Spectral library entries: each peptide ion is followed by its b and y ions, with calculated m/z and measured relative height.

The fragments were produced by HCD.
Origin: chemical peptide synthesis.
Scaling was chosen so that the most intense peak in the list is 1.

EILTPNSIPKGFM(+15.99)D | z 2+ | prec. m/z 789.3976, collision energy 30
mass=243.134;height=0.51 [b2]
mass=281.080;height=0.06 [y2]
mass=356.218;height=0.27 [b3]
mass=428.149;height=0.01 [y3]
mass=457.266;height=0.17 [b4]
mass=485.170;height=0.02 [y4]
mass=561.268;height=0.37 [y10(2+)]
mass=611.792;height=0.12 [y11(2+)]
mass=613.265;height=0.03 [y5]
mass=710.318;height=1.00 [y6]
mass=755.393;height=0.02 [b7]
mass=823.402;height=0.08 [y7]
mass=910.434;height=0.11 [y8]
mass=1024.477;height=0.06 [y9]
mass=1121.530;height=0.63 [y10]
mass=1222.577;height=0.08 [y11]
mass=1335.661;height=0.04 [y12]

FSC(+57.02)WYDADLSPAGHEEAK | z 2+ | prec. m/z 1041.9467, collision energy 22
mass=147.113;height=0.05 [y1]
mass=218.150;height=0.14 [y2]
mass=347.193;height=0.08 [y3]
mass=395.138;height=0.19 [b3]
mass=476.235;height=0.14 [y4]
mass=581.218;height=0.12 [b4]
mass=613.294;height=0.08 [y5]
mass=670.315;height=0.16 [y6]
mass=741.353;height=0.03 [y7]
mass=744.281;height=0.12 [b5]
mass=838.405;height=1.00 [y8]
mass=844.881;height=0.11 [y15(2+)]
mass=859.308;height=0.27 [b6]
mass=924.896;height=0.35 [y16(2+)]
mass=925.437;height=0.96 [y9]
mass=930.345;height=0.10 [b7]
mass=933.375;height=0.03 [b16(2+)]
mass=968.413;height=0.08 [y17(2+)]
mass=968.894;height=0.24 [b17(2+)]
mass=1038.521;height=0.53 [y10]
mass=1045.372;height=0.30 [b8]
mass=1153.548;height=0.33 [y11]
mass=1158.456;height=0.19 [b9]
mass=1224.585;height=0.40 [y12]
mass=1245.488;height=0.23 [b10]
mass=1339.612;height=0.36 [y13]
mass=1502.676;height=0.29 [y14]
mass=1607.658;height=0.05 [b14]
mass=1688.755;height=0.06 [y15]
mass=1865.744;height=0.06 [b16]

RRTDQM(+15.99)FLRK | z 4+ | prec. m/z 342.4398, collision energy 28
mass=147.113;height=0.05 [y1]
mass=157.108;height=0.03 [b2(2+)]
mass=207.632;height=0.03 [b3(2+)]
mass=208.653;height=0.04 [y3(2+)]
mass=265.146;height=1.00 [b4(2+)]
mass=268.798;height=0.01 [b6(3+)]
mass=282.187;height=0.05 [y4(2+)]
mass=303.214;height=0.21 [y2]
mass=329.175;height=0.92 [b5(2+)]
mass=402.693;height=0.13 [b6(2+)]
mass=407.549;height=0.02 [b9(3+)]
mass=416.298;height=0.45 [y3]
mass=476.227;height=0.03 [b7(2+)]
mass=529.284;height=0.04 [b4]
mass=563.366;height=0.25 [y4]

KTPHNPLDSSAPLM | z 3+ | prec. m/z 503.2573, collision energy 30
mass=150.058;height=0.82 [y1]
mass=230.150;height=0.02 [b2]
mass=263.142;height=0.11 [y2]
mass=360.195;height=0.25 [y3]
mass=394.724;height=0.03 [b7(2+)]
mass=452.238;height=0.05 [b8(2+)]
mass=464.262;height=0.03 [b4]
mass=495.754;height=0.08 [b9(2+)]
mass=539.270;height=0.21 [b10(2+)]
mass=574.788;height=1.00 [b11(2+)]
mass=578.305;height=0.04 [b5]
mass=605.296;height=0.02 [y6]
mass=623.315;height=0.41 [b12(2+)]
mass=679.857;height=0.19 [b13(2+)]
mass=788.441;height=0.02 [b7]
mass=903.468;height=0.03 [b8]
mass=1077.532;height=0.02 [b10]
mass=1148.569;height=0.12 [b11]

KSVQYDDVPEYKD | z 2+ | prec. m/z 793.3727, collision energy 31
mass=216.134;height=0.08 [b2]
mass=262.140;height=0.81 [y2]
mass=315.203;height=0.10 [b3]
mass=425.203;height=0.59 [y3]
mass=443.261;height=0.07 [b4]
mass=554.246;height=0.07 [y4]
mass=606.325;height=0.08 [b5]
mass=651.298;height=1.00 [y5]
mass=721.352;height=0.14 [b6]
mass=750.367;height=0.25 [y6]
mass=836.378;height=0.36 [b7]
mass=865.394;height=0.07 [y7]
mass=935.447;height=0.75 [b8]
mass=980.421;height=0.08 [y8]
mass=1032.500;height=0.03 [b9]
mass=1143.484;height=0.15 [y9]
mass=1161.542;height=0.41 [b10]
mass=1271.543;height=0.07 [y10]
mass=1324.606;height=0.22 [b11]
mass=1370.611;height=0.05 [y11]
mass=1457.643;height=0.08 [y12]

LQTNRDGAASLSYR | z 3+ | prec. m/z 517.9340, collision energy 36
mass=175.119;height=0.13 [y1]
mass=242.150;height=0.10 [b2]
mass=269.653;height=0.01 [y4(2+)]
mass=338.182;height=0.04 [y2]
mass=425.214;height=0.20 [y3]
mass=538.298;height=0.11 [y4]
mass=548.281;height=0.03 [y10(2+)]
mass=605.302;height=0.10 [y11(2+)]
mass=625.330;height=0.25 [y5]
mass=655.826;height=1.00 [y12(2+)]
mass=696.367;height=0.16 [y6]
mass=719.855;height=0.39 [y13(2+)]
mass=728.369;height=0.01 [b6]
mass=767.405;height=0.04 [y7]
mass=785.390;height=0.02 [b7]
mass=824.426;height=0.12 [y8]
mass=856.427;height=0.04 [b8]
mass=927.464;height=0.02 [b9]
mass=939.453;height=0.07 [y9]

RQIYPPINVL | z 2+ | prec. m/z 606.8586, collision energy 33
mass=132.102;height=0.03 [y1]
mass=231.170;height=0.11 [y2]
mass=285.167;height=0.01 [b2]
mass=329.687;height=0.66 [b5(2+)]
mass=345.213;height=0.01 [y3]
mass=378.214;height=0.18 [b6(2+)]
mass=398.251;height=0.12 [b3]
mass=434.756;height=0.02 [b7(2+)]
mass=491.777;height=0.06 [b8(2+)]
mass=541.311;height=0.11 [b9(2+)]
mass=555.350;height=0.01 [y5]
mass=561.314;height=1.00 [b4]
mass=652.403;height=0.18 [y6]
mass=658.367;height=0.09 [b5]
mass=755.420;height=0.01 [b6]
mass=868.504;height=0.41 [b7]
mass=982.547;height=0.72 [b8]
mass=1081.615;height=0.02 [b9]

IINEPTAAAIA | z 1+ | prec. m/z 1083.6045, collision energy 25
mass=227.175;height=0.02 [b2]
mass=341.218;height=0.03 [b3]
mass=470.261;height=0.12 [b4]
mass=614.351;height=0.48 [y7]
mass=668.361;height=0.07 [b6]
mass=739.398;height=0.28 [b7]
mass=743.393;height=0.05 [y8]
mass=810.436;height=0.51 [b8]
mass=857.436;height=0.04 [y9]
mass=881.473;height=1.00 [b9]
mass=994.557;height=0.61 [b10]

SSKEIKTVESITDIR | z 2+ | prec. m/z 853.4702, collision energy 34
mass=175.071;height=0.02 [b2]
mass=175.119;height=0.15 [y1]
mass=288.203;height=1.00 [y2]
mass=303.166;height=0.15 [b3]
mass=403.230;height=0.03 [y3]
mass=432.209;height=0.51 [b4]
mass=504.278;height=0.03 [y4]
mass=545.293;height=0.20 [b5]
mass=581.327;height=0.02 [y10(2+)]
mass=617.362;height=0.02 [y5]
mass=673.388;height=0.03 [b6]
mass=702.391;height=0.01 [y12(2+)]
mass=704.394;height=0.14 [y6]
mass=766.438;height=0.04 [y13(2+)]
mass=774.436;height=0.03 [b7]
mass=833.436;height=0.16 [y7]
mass=873.504;height=0.02 [b8]
mass=932.505;height=0.22 [y8]
mass=1002.547;height=0.02 [b9]
mass=1033.552;height=0.54 [y9]
mass=1161.647;height=0.45 [y10]
mass=1274.731;height=0.21 [y11]
mass=1403.774;height=0.10 [y12]
mass=1418.737;height=0.05 [b13]

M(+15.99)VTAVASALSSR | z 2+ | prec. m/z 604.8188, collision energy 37
mass=175.119;height=0.13 [y1]
mass=247.111;height=0.53 [b2]
mass=262.151;height=0.03 [y2]
mass=348.159;height=0.23 [b3]
mass=349.183;height=0.07 [y3]
mass=419.196;height=0.11 [b4]
mass=462.267;height=0.07 [y4]
mass=518.264;height=0.02 [b5]
mass=533.304;height=0.11 [y5]
mass=620.336;height=0.32 [y6]
mass=691.373;height=0.81 [y7]
mass=790.442;height=0.49 [y8]
mass=861.479;height=0.51 [y9]
mass=962.527;height=1.00 [y10]
mass=1061.595;height=0.06 [y11]